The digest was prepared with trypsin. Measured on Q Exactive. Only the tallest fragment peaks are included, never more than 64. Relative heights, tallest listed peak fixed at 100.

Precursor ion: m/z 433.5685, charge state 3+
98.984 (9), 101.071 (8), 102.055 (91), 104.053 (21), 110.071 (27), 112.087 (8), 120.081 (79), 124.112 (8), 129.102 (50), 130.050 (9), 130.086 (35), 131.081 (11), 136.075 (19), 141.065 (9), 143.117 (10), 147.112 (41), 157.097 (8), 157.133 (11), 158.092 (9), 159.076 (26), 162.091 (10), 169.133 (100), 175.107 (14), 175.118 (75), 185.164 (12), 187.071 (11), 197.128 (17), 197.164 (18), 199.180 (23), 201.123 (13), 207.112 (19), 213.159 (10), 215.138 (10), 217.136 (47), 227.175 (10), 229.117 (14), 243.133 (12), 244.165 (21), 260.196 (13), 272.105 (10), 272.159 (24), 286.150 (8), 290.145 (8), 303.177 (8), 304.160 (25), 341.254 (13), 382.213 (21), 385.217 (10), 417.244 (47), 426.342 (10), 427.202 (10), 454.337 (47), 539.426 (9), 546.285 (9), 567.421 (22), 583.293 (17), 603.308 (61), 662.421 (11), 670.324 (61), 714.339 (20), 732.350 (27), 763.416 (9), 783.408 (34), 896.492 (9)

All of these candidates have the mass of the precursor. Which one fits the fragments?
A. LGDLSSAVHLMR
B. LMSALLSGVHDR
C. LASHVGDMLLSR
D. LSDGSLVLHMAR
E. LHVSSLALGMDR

Answer: B
Tally of matched b and y ions: 1 for A, 7 for B, 2 for C, 2 for D and 2 for E.

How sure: 0.99
Ions assigned: 175.118 (y1) | 670.324 (y6) | 217.136 (a2) | 783.408 (y7) | 110.071 (H immonium) | 272.159 (internal SAL) | 104.053 (M immonium) | 583.293 (y5) | 427.202 (y3) | 896.492 (y8) | 158.092 (y1-17) | 112.087 (R-17 immonium) | 290.145 (y2)
Further peaks fit a co-eluting peptide: KLVILEGELER, charge 3, m/z 433.59; its peaks: 304.160 (y2) | 341.254 (b3) | 417.244 (y3) | 454.337 (b4) | 546.285 (y4) | 567.421 (b5) | 603.308 (y5) | 732.350 (y6)